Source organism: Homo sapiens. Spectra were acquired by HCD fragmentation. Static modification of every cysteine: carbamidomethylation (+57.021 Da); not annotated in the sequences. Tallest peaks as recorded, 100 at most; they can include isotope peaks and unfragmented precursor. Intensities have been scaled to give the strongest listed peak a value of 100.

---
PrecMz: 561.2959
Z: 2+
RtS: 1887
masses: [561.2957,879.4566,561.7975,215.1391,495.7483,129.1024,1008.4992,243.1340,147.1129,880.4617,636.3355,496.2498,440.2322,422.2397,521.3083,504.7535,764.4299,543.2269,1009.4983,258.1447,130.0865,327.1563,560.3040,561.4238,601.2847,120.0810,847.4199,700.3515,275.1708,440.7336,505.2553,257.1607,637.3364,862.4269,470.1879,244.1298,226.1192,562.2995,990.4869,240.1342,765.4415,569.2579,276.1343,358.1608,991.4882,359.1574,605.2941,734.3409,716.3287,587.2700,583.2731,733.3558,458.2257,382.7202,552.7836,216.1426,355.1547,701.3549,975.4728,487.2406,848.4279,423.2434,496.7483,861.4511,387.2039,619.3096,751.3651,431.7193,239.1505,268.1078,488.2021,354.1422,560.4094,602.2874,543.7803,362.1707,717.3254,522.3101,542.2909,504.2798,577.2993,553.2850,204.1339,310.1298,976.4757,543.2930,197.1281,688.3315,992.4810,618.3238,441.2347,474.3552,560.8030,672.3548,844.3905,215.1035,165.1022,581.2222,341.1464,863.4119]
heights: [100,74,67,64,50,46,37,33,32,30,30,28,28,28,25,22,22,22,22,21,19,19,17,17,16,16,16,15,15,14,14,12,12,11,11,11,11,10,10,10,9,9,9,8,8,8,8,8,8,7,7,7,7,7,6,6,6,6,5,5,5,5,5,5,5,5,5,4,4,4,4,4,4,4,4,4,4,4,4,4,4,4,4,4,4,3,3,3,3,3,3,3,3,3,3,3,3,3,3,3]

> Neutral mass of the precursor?
Computed: 1120.577 Da. Method: (m/z − 1.00728) × 2.

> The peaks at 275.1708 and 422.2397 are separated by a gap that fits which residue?
They sit 147.0689 apart, and that matches phenylalanine (F) (residue mass 147.0684).

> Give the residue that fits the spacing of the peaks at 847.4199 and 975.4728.
Gap of 128.0529 observed, consistent with residue mass 128.0586 for glutamine (Q).

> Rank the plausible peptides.
IEDKDVFQK [99%]

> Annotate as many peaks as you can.
147.1129 y1; 275.1708 y2; 422.2397 y3; 521.3083 y4; 636.3355 y5; 764.4299 y6; 382.7202 y6^2; 879.4566 y7; 440.2322 y7^2; 1008.4992 y8; 504.7535 y8^2; 243.1340 b2; 358.1608 b3; 601.2847 b5; 700.3515 b6; 847.4199 b7; 975.4728 b8; 129.1024 y1-18; 130.0865 y1-17; 257.1607 y2-18; 258.1447 y2-17; 504.2798 y4-17; 618.3238 y5-18; 619.3096 y5-17; 861.4511 y7-18; 862.4269 y7-17; 431.7193 y7-17^2; 990.4869 y8-18; 495.7483 y8-18^2; 583.2731 b5-18; 215.1391 a2; 672.3548 a6; 552.7836 precursor-17^2; 561.2957 precursor^2; 215.1035 internal-DV; 244.1298 internal-DK; 276.1343 internal-FQ; 359.1574 internal-DKD; 362.1707 internal-DVF; 458.2257 internal-DKDV; 488.2021 internal-EDKD; 120.0810 immonium F; 216.1426 a2 iso1; 423.2434 y3 iso1; 440.7336 y7^2 iso1; 441.2347 y7^2 iso2; 496.2498 y8-18^2 iso1; 496.7483 y8-18^2 iso2; 505.2553 y8^2 iso1; 522.3101 y4 iso1; 553.2850 precursor-17^2 iso1; 561.7975 precursor^2 iso1; 562.2995 precursor^2 iso2; 602.2874 b5 iso1; 637.3364 y5 iso1; 701.3549 b6 iso1; 848.4279 b7 iso1; 880.4617 y7 iso1; 976.4757 b8 iso1; 991.4882 y8-18 iso1; 1009.4983 y8 iso1

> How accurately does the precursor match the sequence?
Since the calculated m/z is 561.2955, the error works out to +0.7 ppm.

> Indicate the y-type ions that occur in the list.
y1, y2, y3, y4, y5, y6, y7 and y8.